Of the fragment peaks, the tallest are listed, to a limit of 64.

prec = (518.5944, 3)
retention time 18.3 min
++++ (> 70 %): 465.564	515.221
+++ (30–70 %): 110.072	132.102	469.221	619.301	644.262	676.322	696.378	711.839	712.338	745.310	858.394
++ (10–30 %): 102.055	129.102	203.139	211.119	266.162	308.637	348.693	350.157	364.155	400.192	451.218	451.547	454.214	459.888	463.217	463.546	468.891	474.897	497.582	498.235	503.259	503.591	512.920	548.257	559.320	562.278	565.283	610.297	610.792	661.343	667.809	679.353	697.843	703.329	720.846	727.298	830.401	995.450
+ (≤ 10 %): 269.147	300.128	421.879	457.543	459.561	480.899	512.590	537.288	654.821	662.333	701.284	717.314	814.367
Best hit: ARGDDETLHKNNAL
Estimated probability: 0.99
Mods: none
Chemical formula: C63H104N22O24
Calculated mass: 1552.7594 Da
Error: +1.3 ppm
Share of listed intensity explained: 66%
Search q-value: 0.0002
Species: Homo sapiens
Peak annotations: b5 at 515.221, b6 at 644.262, b7 at 745.310, H immonium at 110.072, y1 at 132.102, b8 at 858.394, b12 2+ at 676.322, y6 at 696.378, b13 2+ isotope at 712.338, b13 2+ at 711.839, b11 2+ at 619.301, b12-NH3 2+ at 667.809, b7-H2O at 727.298, y6 2+ at 348.693, b10 2+ at 562.278, precursor-NH3 3+ at 512.920, y5 at 559.320, E immonium at 102.055, a8 at 830.401, b13-NH3 2+ at 703.329, b9 at 995.450, y2 at 203.139, b4 at 400.192, b9 2+ at 498.235, b11-H2O 2+ at 610.297, b11-NH3 2+ at 610.792, int(HK) at 266.162, b2-NH3 at 211.119, y6-NH3 at 679.353, b7-H2O 2+ at 364.155, int(NNA) at 300.128, precursor-H2O 3+ at 512.590, a7 at 717.314

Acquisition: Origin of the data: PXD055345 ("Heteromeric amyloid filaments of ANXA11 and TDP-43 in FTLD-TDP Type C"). The biological source of the sample is Homo sapiens. Sample details: material: prefrontal cortex, sarkosyl-insoluble filament extract; clinical group: FTLD-TDP type C; extract: sarkosyl-insoluble, chymotrypsin digest; fraction: 1. Proteins were cut into peptides with chymotrypsin. The peptide ions were fragmented by HCD; the mass spectrometer was Q Exactive Plus.